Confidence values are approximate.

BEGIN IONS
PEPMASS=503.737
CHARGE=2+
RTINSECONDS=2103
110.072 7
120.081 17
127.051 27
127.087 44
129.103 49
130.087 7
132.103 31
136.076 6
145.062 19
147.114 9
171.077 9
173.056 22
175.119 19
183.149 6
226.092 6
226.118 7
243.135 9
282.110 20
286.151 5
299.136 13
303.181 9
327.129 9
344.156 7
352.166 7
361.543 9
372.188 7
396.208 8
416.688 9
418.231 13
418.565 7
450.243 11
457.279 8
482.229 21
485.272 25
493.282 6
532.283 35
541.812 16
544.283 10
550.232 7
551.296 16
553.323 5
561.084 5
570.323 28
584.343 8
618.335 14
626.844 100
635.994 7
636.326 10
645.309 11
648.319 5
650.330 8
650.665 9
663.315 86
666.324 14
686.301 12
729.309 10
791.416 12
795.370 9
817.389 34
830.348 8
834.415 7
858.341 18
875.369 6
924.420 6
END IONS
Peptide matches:
1) GDK[Carbamyl]MRDEL [very likely]
PTMs: carbamylation on K3 | Chemical formula: C39H67N13O16S | Explained intensity: 27% | Cleavages seen: 3 of 7 | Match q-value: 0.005 | Neutral mass: 1005.459 Da
What each peak is: 132.103 y1 | 145.062 a2 | 173.056 b2 | 243.135 y2-H2O | 327.129 b3-NH3 | 344.156 b3 | 645.309 y5-H2O | 663.315 y5 | 729.309 b6-NH3 | 817.389 y6-NH3 | 834.415 y6 | 858.341 b7-NH3 | 875.369 b7

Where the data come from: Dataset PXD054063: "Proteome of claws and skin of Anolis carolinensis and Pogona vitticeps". The study covers Anolis carolinensis and Pogona vitticeps. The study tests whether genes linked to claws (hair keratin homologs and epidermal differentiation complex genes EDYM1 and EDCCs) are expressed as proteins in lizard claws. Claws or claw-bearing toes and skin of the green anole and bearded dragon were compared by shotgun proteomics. Tissue lysed in urea/thiourea/CHAPSO/DTT at 70 °C, homogenized, reduced, alkylated, SP3 bead cleanup, trypsin/LysC digestion, SPE; nano-LC Ultimate 3000 with Orbitrap Exploris 480 and FAIMS. Recorded for this sample: material: back skin. Enzyme used for proteolysis: trypsin. The fragmentation method was HCD, and the measurements were made on Orbitrap Exploris 480.